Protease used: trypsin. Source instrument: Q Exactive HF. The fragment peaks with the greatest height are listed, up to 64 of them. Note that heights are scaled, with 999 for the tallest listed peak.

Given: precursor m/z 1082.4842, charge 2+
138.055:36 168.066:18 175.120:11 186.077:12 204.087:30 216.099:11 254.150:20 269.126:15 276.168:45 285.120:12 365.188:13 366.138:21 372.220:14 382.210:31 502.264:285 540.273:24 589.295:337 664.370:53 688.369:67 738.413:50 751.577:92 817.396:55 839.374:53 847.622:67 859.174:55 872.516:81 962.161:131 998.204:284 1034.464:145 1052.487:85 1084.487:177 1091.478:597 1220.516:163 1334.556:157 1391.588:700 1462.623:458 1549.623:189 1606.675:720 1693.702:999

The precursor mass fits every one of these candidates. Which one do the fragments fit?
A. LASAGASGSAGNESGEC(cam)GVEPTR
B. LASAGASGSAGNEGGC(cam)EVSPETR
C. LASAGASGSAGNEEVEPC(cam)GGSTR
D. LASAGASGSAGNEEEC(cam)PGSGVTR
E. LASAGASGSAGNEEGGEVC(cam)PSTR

B: LASAGASGSAGNEGGC(cam)EVSPETR. The b and y ion matches total 10 for A, 14 for B, 9 for C, 9 for D and 9 for E.

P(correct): 99%
What each peak is: y1 +R (175.120), y2 +T (276.168), y4 +PE (502.264), y5 +S (589.295), y6 +V (688.369), y7 +E (817.396), y9 +GC(cam) (1034.464), y10 +G (1091.478), y11 +E (1220.516), y12 +N (1334.556), y13 +G (1391.588), y14 +A (1462.623), y16 +GS (1606.675), y17 +S (1693.702), b3-18 (254.150), b5-18 (382.210), b7-18 (540.273), int SAG (216.099)